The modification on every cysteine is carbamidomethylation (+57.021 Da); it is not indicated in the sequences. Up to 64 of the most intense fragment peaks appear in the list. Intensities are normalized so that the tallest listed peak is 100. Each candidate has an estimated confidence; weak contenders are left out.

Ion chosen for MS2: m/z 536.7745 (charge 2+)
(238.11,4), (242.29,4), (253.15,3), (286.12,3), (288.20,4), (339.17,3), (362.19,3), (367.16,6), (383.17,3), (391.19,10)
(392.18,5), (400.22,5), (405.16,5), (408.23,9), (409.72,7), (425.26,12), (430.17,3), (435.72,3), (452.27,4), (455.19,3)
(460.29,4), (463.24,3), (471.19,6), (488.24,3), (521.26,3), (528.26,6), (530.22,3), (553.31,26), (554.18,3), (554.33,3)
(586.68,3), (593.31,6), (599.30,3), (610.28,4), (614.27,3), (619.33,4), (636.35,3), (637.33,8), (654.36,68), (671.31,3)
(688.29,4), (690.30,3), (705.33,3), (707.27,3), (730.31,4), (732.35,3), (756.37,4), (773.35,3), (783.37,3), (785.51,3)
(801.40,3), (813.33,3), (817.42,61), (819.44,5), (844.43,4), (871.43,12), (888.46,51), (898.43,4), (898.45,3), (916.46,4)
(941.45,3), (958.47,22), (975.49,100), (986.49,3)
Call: PSAYTQHLR 0.99
Molecular formula: C47H73N15O14
Intensity explained: 65%
Cleavages seen: 8 of 8
Residues the ladder does not order: none
Fragment assignments: {"238.11": "b3-18", "288.20": "y2", "408.23": "y3-17", "425.26": "y3", "435.72": "y7-18(2+)", "488.24": "y8(2+)", "528.26": "precursor-17(2+)", "553.31": "y4", "636.35": "y5-18", "637.33": "y5-17", "654.36": "y5", "817.42": "y6", "871.43": "y7-17", "888.46": "y7", "898.43": "b8", "975.49": "y8"}

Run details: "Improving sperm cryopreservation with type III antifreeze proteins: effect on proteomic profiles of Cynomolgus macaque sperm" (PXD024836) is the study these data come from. Recorded for this sample: organism: Macaca fascicularis; material: sperm. The digesting enzyme was trypsin. Measurements were performed with timsTOF Pro as the instrument.